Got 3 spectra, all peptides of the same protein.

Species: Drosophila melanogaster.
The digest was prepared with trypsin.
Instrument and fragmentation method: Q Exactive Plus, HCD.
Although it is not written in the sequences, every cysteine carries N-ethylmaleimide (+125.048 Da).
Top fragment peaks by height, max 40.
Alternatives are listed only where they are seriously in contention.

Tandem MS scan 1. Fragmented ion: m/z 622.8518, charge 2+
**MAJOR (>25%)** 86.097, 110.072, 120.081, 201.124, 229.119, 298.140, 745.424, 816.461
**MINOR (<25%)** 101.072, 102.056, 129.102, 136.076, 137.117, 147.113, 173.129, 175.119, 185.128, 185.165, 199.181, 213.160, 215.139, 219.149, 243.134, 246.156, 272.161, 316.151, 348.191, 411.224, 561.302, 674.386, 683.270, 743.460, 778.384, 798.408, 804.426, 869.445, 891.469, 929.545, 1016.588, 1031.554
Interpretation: DLSIAALNVYR[Label:13C(6)15N(4)]
Conf.: confident
Fragment assignments: 86.097 -> Imm-L/I; 136.076 -> Imm-Y; 185.128 -> y1; 201.124 -> a2; 229.119 -> b2; 272.161 -> internal SIA; 298.140 -> b3-H2O; 316.151 -> b3; 348.191 -> y2; 411.224 -> b4-H2O; 561.302 -> y4; 674.386 -> y5; 745.424 -> y6; 816.461 -> y7; 929.545 -> y8

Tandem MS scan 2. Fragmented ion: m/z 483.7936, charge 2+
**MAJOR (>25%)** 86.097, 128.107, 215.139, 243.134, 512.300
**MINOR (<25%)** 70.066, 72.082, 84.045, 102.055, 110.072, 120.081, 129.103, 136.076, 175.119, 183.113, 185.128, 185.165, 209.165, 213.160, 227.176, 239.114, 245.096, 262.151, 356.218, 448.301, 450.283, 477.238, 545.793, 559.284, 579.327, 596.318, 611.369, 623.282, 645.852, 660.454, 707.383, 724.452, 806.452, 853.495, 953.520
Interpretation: LEIVPM[Oxidation]LK[Label:13C(6)15N(2)]
Conf.: confident
Fragment assignments: 70.066 -> Imm-P; 72.082 -> Imm-V; 84.045 -> Imm-E-H2O; 86.097 -> Imm-L/I; 102.055 -> Imm-E; 185.165 -> internal IV-CO; 213.160 -> internal IV; 215.139 -> a2; 243.134 -> b2; 245.096 -> internal PM[Oxidation]; 356.218 -> b3; 448.301 -> y4-CH4SO; 512.300 -> y4; 611.369 -> y5; 660.454 -> y6-CH4SO; 724.452 -> y6; 853.495 -> y7

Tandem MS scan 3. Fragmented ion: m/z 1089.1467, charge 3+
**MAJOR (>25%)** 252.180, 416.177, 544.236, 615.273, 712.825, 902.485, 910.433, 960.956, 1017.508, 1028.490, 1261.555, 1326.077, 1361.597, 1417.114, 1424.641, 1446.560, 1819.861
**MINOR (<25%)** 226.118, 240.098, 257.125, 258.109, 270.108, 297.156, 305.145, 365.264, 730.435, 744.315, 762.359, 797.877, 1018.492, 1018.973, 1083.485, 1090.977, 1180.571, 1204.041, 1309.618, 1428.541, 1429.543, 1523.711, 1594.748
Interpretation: ASEQQAEDDQQDTPQAVDEYDGDVEHLPK[Label:13C(6)15N(2)]
Conf.: confident
Fragment assignments: 226.118 -> internal PQ; 240.098 -> internal EQ-H2O; 252.180 -> y2; 257.125 -> internal QQ; 258.109 -> internal EQ; 270.108 -> b3-H2O; 297.156 -> internal PQA; 365.264 -> y3; 416.177 -> b4; 544.236 -> b5; 615.273 -> b6; 712.825 -> y12^2; 730.435 -> y6; 744.315 -> b7; 762.359 -> y13^2; 797.877 -> y14^2; 902.485 -> y8; 910.433 -> y16^2; 960.956 -> y17^2; 1017.508 -> y9; 1180.571 -> y10; 1204.041 -> y21^2; 1261.555 -> y22^2; 1309.618 -> y11; 1326.077 -> y23^2; 1361.597 -> y24^2; 1417.114 -> y25-NH3^2; 1424.641 -> y12; 1428.541 -> b13-H2O; 1429.543 -> b13-NH3; 1446.560 -> b13; 1523.711 -> y13; 1594.748 -> y14; 1819.861 -> y16

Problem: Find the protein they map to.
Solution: tRNA (guanine(26)-N(2))-dimethyltransferase (Trm1, Q9VK89).

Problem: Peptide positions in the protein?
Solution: DLSIAALNVYR (44-54), LEIVPMLK (409-416), ASEQQAEDDQQDTPQAVDEYDGDVEHLPK (542-570).

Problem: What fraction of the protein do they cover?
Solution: 8% of the sequence (48 out of 578 residues).